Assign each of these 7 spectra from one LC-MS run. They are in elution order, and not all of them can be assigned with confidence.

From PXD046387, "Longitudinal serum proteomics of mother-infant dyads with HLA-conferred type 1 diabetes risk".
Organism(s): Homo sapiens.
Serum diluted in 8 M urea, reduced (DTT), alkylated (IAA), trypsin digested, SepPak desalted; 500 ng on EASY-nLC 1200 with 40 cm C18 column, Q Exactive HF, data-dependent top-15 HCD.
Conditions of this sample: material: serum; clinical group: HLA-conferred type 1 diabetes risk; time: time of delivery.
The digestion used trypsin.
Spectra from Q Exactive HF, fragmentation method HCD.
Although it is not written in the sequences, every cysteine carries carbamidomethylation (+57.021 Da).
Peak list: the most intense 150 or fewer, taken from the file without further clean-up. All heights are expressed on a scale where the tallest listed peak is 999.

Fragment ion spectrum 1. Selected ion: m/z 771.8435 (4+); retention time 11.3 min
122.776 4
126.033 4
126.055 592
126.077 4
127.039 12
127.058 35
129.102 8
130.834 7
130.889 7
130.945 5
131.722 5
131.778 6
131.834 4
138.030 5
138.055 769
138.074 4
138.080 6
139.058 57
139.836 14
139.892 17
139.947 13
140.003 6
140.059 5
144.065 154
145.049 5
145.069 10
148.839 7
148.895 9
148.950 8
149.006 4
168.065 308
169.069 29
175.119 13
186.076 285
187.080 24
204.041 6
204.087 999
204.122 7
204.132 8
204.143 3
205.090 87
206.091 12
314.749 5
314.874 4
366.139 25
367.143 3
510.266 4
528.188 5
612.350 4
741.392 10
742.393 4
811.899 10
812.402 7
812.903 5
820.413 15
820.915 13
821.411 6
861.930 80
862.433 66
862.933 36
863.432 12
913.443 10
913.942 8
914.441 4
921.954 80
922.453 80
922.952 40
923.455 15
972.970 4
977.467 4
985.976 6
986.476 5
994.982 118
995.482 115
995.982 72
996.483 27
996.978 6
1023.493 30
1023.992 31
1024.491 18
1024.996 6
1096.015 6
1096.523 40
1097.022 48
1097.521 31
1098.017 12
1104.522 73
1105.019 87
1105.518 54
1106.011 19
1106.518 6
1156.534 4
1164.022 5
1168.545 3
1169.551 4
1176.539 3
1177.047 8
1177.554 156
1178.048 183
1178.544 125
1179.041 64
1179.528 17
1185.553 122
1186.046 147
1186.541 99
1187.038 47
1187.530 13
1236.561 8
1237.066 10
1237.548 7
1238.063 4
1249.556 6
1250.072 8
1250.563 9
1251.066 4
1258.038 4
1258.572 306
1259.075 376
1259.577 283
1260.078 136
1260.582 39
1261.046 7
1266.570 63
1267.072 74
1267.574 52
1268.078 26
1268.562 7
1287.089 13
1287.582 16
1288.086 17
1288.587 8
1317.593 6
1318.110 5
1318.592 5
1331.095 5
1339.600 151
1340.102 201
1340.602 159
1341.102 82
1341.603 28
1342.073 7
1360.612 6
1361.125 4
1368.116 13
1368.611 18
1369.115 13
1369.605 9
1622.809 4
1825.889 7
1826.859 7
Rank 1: none found

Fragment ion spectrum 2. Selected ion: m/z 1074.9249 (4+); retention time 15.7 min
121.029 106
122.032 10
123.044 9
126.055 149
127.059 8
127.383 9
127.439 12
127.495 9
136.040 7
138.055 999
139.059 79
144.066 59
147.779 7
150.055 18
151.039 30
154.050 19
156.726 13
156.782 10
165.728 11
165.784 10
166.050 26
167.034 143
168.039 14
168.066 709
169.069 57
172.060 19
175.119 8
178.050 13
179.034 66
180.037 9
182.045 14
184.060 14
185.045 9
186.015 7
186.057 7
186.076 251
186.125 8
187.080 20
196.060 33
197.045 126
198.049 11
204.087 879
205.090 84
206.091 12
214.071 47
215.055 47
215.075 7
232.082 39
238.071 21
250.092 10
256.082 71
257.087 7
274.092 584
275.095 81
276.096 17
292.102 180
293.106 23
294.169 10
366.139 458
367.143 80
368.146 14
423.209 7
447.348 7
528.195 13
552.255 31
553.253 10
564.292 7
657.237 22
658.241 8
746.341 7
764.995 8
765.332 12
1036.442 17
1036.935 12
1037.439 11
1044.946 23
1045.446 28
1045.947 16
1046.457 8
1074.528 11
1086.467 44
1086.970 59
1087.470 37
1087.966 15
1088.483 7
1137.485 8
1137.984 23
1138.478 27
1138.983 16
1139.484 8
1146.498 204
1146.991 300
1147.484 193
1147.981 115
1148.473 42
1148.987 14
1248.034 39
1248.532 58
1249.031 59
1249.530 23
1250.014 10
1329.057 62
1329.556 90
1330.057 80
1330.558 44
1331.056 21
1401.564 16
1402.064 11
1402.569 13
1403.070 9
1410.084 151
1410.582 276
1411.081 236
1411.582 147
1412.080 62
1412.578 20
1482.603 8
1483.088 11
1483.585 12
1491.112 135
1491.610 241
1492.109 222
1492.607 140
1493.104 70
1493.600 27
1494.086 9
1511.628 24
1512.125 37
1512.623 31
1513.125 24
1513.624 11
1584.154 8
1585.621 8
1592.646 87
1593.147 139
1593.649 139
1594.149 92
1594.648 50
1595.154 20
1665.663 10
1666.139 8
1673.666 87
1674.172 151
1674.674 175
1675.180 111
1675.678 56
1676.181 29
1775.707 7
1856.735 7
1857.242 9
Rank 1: unknown

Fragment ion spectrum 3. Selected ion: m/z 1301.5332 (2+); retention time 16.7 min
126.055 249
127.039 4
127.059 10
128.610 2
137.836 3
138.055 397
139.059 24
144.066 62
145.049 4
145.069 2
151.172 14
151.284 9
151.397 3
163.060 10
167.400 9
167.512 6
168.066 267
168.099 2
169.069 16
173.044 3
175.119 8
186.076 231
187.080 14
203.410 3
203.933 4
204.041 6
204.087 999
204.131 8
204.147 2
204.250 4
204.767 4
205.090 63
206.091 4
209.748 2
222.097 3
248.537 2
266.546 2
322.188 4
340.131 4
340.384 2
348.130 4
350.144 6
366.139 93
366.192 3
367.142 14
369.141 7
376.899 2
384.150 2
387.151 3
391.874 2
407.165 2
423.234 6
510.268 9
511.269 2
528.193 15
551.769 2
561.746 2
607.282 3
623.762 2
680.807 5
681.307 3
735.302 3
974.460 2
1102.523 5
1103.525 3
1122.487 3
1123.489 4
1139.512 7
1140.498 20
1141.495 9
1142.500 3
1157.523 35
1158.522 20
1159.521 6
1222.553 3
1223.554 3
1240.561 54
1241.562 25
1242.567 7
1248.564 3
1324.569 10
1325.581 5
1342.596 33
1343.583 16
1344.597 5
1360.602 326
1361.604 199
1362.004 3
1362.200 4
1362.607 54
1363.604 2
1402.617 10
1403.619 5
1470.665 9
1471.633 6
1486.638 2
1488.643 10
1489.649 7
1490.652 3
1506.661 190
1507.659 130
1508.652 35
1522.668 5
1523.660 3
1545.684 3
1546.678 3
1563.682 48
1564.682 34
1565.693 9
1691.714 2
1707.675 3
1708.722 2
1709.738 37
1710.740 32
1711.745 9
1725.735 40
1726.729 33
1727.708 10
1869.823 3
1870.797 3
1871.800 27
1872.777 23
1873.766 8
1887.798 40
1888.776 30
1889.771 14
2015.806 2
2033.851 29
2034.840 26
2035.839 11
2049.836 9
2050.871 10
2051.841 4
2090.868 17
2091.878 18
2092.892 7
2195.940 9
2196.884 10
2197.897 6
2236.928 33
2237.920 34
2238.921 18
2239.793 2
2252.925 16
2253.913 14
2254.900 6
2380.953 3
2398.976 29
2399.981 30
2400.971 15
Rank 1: no peptide assigned

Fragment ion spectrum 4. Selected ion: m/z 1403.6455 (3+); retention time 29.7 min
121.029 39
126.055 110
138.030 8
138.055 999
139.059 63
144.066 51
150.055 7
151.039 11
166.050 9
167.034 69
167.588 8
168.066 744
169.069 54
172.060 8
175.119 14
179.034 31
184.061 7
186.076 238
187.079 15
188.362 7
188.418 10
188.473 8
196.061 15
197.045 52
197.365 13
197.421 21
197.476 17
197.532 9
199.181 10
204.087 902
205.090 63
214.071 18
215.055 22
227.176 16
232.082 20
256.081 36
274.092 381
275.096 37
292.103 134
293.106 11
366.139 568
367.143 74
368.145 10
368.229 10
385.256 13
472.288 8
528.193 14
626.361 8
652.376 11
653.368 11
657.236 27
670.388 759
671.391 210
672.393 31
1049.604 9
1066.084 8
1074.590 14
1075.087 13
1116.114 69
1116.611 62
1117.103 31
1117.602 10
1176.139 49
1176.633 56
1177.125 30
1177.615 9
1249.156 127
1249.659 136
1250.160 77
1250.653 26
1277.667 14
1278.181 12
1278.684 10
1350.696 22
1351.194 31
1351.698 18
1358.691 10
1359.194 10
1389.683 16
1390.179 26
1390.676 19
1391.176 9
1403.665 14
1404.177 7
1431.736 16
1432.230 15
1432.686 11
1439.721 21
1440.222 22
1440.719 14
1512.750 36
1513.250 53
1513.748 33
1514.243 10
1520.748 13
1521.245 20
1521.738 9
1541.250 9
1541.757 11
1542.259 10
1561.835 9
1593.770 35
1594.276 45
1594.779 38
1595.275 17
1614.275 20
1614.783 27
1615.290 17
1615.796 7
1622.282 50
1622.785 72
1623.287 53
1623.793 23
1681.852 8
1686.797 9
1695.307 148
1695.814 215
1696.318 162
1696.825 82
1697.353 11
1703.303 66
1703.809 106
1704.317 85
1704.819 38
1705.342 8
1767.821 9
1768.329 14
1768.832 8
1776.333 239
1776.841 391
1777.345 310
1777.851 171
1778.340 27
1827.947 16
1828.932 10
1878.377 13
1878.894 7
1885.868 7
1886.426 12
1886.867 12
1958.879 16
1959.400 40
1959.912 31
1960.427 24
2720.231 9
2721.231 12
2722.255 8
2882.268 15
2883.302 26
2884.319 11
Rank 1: IIVPLNNREN(+2059.73)ISDPTSPLR isolated at M+1 [strong, 90%]
Elemental formula: C172H287N33O87 | Cleavages seen: 4 of 18 | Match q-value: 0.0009 | Protein match: Immunoglobulin J chain (JCHAIN, P01591)
Fragment assignments: HexNAc fragment at 138.055, HexNAc fragment iso1 at 139.059, HexNAc fragment at 144.066, HexNAc-2H2O at 168.066, HexNAc-2H2O iso1 at 169.069, y1 at 175.119, HexNAc-H2O at 186.076, HexNAc-H2O iso1 at 187.079, a2 at 199.181, HexNAc at 204.087, HexNAc iso1 at 205.090, b2 at 227.176, NeuAc-H2O at 274.092, NeuAc-H2O iso1 at 275.096, NeuAc at 292.103, NeuAc iso1 at 293.106, HexHexNAc at 366.139, HexHexNAc iso1 at 367.143, HexHexNAc iso2 at 368.145, y3-NH3 at 368.229, y3 at 385.256, Hex2HexNAc at 528.193, y6-H2O at 652.376, y6-NH3 at 653.368, HexHexNAcNeuAc at 657.236, y6 at 670.388, y6 iso1 at 671.391, y6 iso2 at 672.393, Y0²⁺ at 1074.590, Y0²⁺ iso1 at 1075.087, Y1²⁺ at 1176.139, Y1²⁺ iso1 at 1176.633, Y1²⁺ iso2 at 1177.125, Y1+Fuc²⁺ at 1249.156, Y1+Fuc²⁺ iso1 at 1249.659, Y1+Fuc²⁺ iso2 at 1250.160, Y1+Fuc²⁺ iso3 at 1250.653, Y2²⁺ at 1277.667, Y2+Fuc²⁺ at 1350.696, Y2+Fuc²⁺ iso1 at 1351.194, Y2+Fuc²⁺ iso2 at 1351.698, Y4²⁺ at 1439.721, Y4²⁺ iso1 at 1440.222, Y4²⁺ iso2 at 1440.719, Y5²⁺ at 1520.748, Y5²⁺ iso1 at 1521.245, Y5²⁺ iso2 at 1521.738

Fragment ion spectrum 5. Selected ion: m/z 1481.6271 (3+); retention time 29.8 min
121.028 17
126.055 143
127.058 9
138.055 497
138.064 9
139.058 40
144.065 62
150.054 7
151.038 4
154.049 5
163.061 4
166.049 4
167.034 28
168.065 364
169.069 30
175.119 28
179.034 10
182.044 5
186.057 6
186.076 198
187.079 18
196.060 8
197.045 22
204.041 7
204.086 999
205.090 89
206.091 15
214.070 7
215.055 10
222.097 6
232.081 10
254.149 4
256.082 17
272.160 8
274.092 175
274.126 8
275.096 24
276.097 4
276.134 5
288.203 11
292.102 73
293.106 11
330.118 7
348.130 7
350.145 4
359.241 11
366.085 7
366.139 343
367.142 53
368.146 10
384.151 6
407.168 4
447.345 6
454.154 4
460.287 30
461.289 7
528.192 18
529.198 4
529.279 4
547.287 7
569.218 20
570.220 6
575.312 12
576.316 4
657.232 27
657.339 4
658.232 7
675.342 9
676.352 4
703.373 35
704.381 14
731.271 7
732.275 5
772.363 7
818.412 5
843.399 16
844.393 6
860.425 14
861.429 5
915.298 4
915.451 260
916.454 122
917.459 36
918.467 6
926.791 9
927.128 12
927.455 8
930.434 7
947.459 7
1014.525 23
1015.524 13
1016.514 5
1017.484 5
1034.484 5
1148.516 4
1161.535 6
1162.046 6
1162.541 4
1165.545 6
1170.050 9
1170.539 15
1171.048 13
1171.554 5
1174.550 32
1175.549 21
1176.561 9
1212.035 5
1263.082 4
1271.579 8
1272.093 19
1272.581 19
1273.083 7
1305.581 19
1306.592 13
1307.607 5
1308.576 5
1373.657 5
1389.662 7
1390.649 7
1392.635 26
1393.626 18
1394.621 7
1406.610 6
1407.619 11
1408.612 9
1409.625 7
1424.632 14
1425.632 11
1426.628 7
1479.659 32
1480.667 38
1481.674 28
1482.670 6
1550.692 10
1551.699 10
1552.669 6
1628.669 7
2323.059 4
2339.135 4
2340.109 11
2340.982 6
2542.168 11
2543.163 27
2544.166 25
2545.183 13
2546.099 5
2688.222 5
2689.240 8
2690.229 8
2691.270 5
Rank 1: none found

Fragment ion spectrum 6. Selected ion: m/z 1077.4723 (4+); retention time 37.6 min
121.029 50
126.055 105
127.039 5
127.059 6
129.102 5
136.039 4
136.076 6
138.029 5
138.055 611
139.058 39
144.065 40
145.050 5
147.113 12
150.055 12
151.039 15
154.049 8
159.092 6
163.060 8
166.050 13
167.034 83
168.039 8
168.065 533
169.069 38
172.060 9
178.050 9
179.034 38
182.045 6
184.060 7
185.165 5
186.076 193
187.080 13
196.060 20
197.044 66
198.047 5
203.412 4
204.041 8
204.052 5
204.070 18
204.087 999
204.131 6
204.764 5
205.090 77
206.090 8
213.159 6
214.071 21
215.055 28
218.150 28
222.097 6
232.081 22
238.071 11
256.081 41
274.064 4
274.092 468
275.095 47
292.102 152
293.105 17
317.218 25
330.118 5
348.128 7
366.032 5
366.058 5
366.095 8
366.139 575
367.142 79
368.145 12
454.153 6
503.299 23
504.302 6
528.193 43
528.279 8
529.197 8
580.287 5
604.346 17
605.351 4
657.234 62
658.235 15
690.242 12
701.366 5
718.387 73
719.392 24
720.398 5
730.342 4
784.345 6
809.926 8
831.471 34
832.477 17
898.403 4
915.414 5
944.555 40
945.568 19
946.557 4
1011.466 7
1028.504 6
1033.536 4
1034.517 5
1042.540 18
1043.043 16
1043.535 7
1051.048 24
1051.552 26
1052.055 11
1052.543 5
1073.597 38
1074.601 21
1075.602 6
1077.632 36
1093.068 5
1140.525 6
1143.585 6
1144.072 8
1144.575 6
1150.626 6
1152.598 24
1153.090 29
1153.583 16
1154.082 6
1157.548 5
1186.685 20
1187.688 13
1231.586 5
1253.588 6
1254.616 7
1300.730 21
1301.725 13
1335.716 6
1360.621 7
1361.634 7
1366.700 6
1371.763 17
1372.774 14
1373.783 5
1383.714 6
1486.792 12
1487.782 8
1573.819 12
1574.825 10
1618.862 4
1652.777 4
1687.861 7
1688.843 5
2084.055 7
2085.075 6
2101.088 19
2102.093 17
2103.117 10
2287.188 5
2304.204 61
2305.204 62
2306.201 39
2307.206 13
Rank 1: VLSN(+2204.77)NSDANLELINTWVAK isolated at M+1 [strong, 90%]
Elemental formula: C176H285N31O92 | Cleavages seen: 14 of 18 | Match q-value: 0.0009 | Protein match: Plasma protease C1 inhibitor (SERPING1, P05155)
Fragment assignments: y1-H2O at 129.102, HexNAc fragment at 138.055, HexNAc fragment iso1 at 139.058, HexNAc fragment at 144.065, y1 at 147.113, HexNAc-2H2O at 168.065, HexNAc-2H2O iso1 at 169.069, HexNAc-H2O at 186.076, HexNAc-H2O iso1 at 187.080, HexNAc at 204.087, HexNAc iso1 at 205.090, y2 at 218.150, NeuAc-H2O at 274.092, NeuAc-H2O iso1 at 275.095, NeuAc at 292.102, NeuAc iso1 at 293.105, y3 at 317.218, HexHexNAc at 366.139, HexHexNAc iso1 at 367.142, HexHexNAc iso2 at 368.145, y4 at 503.299, y4 iso1 at 504.302, Hex2HexNAc at 528.193, Hex2HexNAc iso1 at 529.197, y5 at 604.346, y5 iso1 at 605.351, HexHexNAcNeuAc at 657.234, HexHexNAcNeuAc iso1 at 658.235, y6 at 718.387, y6 iso1 at 719.392, y6 iso2 at 720.398, y7 at 831.471, y7 iso1 at 832.477, y8 at 944.555, Y0²⁺ at 1051.048, Y0²⁺ iso1 at 1051.552, Y0²⁺ iso2 at 1052.055, y9 at 1073.597, y9 iso1 at 1074.601, y9 iso2 at 1075.602, Y1²⁺ at 1152.598, Y1²⁺ iso1 at 1153.090, Y1²⁺ iso2 at 1153.583, Y1²⁺ iso3 at 1154.082, y10 at 1186.685, y10 iso1 at 1187.688, y11 at 1300.730, y11 iso1 at 1301.725, y12 at 1371.763, y12 iso1 at 1372.774, y12 iso2 at 1373.783, y13 at 1486.792, y14 at 1573.819, y14 iso1 at 1574.825, Y0 at 2101.088, Y0 iso1 at 2102.093

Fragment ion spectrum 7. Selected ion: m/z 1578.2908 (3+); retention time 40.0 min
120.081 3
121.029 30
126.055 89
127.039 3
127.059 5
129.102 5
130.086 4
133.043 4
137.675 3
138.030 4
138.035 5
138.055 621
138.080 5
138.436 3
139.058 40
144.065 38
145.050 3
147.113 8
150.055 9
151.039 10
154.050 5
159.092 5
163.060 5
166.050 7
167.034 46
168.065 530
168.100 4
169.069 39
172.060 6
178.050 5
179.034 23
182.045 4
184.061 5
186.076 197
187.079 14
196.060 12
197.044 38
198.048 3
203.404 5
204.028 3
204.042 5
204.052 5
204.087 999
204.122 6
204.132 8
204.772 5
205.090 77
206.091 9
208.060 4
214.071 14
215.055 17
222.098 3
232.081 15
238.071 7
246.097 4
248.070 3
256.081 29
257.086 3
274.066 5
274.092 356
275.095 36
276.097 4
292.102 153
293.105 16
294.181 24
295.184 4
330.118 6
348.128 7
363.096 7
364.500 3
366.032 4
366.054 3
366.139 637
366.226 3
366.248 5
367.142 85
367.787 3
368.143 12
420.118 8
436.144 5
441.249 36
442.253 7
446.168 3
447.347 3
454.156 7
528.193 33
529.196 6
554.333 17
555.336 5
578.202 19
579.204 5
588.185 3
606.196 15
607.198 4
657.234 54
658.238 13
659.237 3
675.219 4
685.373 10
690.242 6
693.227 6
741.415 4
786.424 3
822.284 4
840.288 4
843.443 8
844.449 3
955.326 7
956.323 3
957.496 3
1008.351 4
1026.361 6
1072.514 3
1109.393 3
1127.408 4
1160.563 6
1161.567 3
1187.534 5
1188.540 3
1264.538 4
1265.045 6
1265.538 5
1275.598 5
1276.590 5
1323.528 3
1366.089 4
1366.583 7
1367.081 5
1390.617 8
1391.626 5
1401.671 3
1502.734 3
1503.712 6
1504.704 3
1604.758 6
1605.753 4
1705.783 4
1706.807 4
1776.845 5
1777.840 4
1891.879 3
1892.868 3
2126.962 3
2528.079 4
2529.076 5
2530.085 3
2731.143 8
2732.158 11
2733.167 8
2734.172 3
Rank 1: not identified